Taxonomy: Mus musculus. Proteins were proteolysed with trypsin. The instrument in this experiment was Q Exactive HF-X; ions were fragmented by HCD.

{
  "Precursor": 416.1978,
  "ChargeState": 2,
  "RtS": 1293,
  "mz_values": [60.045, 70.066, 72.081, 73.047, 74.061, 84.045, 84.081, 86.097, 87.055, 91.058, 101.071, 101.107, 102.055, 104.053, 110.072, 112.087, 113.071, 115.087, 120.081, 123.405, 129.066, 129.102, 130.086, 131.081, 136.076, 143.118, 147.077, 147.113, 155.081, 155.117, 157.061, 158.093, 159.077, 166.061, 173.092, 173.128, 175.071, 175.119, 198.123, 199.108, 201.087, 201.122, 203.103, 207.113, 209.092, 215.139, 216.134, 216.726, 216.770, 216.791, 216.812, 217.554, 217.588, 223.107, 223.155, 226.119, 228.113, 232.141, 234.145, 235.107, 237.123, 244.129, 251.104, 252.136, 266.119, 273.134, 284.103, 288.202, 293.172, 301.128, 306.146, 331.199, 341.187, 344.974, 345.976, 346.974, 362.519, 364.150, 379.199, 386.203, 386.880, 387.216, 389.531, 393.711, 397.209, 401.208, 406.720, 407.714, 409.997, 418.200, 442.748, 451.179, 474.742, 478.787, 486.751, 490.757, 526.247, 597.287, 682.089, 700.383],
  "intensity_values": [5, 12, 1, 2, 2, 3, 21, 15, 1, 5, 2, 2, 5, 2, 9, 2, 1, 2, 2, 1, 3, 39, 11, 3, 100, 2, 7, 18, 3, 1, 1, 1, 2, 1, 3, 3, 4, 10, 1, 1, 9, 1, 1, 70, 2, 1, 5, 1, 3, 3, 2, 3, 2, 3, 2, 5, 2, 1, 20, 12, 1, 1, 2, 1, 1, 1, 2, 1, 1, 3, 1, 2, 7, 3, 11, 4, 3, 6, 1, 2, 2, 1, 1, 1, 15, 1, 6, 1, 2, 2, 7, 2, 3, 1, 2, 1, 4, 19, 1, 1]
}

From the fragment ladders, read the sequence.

Precursor m/z 416.1978 at 2+ works out to 830.381 Da neutral mass.

We read the y series from the C-terminus, starting from water plus a proton (19.018):
y1 147.113: +128.095 = K
y2 234.145: +87.032 = S
y3 397.209: +163.064 = Y
y4 526.247: +129.038 = E
y5 597.287: +71.040 = A
From the final y ion to the whole peptide (MH+): 234.10 = a gap consistent with A + Y, or F + S, or H + P

Reading from the N-terminal end, the b series starts at a proton (1.007):
b2 235.107: +234.100 = a gap consistent with A + Y, or F + S, or H + P
b3 306.146: +71.039 = A

Putting the steps together: <234.100>AEYSK. This is not a full sequence.

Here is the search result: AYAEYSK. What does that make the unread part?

The gap of 234.100 is AY, calculated 234.100.
Total: 830.381 Da calculated, 830.381 Da from the precursor.

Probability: 0.95
Marked peaks:
  60.045 immonium S
  84.045 immonium E-H2O
  84.081 immonium K-NH3
  101.107 immonium K
  102.055 immonium E
  129.102 y1-H2O
  130.086 y1-NH3
  136.076 immonium Y
  147.113 y1
  173.092 internal-AE-CO
  201.087 internal-AE
  207.113 a2
  216.134 y2-H2O
  223.107 internal-YS-CO
  234.145 y2
  235.107 b2
  251.104 internal-YS
  306.146 b3
  364.150 internal-YAE
  379.199 y3-H2O
  397.209 y3
  451.179 internal-AEYS
  526.247 y4
  597.287 y5